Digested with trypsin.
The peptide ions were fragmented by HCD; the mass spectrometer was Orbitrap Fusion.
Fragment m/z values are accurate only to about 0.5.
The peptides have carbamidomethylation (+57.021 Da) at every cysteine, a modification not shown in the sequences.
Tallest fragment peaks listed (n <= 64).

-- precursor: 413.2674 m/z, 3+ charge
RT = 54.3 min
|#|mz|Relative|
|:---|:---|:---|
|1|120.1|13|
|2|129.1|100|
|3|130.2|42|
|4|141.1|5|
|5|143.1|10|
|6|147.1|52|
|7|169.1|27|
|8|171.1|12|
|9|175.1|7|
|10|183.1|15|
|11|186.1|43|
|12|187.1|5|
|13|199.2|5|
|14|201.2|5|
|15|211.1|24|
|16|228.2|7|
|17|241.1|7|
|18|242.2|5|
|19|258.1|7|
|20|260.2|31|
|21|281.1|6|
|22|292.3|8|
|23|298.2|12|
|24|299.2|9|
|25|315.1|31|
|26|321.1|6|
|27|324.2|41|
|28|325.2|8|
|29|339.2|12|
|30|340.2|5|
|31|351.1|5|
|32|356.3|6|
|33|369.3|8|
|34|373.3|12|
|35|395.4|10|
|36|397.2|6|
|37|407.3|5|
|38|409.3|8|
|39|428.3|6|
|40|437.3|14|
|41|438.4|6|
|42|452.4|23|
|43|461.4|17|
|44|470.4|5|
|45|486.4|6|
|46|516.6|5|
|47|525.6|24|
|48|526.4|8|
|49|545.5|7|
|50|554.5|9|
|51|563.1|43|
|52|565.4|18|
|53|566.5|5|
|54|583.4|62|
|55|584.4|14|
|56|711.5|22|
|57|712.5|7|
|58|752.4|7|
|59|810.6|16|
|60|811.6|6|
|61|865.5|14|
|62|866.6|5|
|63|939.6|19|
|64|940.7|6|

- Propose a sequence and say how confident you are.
  LGQEVKPLLLK (prob. 99%)

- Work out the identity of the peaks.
  y1 = 147.1 | y2 = 260.2 | y3 = 373.3 | y4 = 486.4 | y5 = 583.4 | y5^2+ = 292.3 | y6 = 711.5 | y7 = 810.6 | y8 = 939.6 | y8^2+ = 470.4 | y10^2+ = 563.1 | b2 = 171.1 | b4 = 428.3 | b7 = 752.4 | b8 = 865.5 | y1-18 = 129.1 | y8-18^2+ = 461.4 | y9-18^2+ = 525.6 | b3-18 = 281.1 | a2 = 143.1 | y5 iso1 = 584.4 | y6 iso1 = 712.5 | y7 iso1 = 811.6 | b8 iso1 = 866.6 | y8 iso1 = 940.7

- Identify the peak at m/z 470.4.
  m/z 470.4 is assigned as y8^2+, that is, the last 8 residues (EVKPLLLK), charge 2+.

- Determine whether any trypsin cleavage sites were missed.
  None.

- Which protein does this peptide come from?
  Beta-galactosidase (N4G62_15815, A0ABU5LUV4, Sphingomonas sanguinis), residues 167 to 177 (not unique: other genes encoding it, 3).

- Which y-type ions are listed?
  y1, y2, y3, y4, y5, y6, y7, y8 and y10.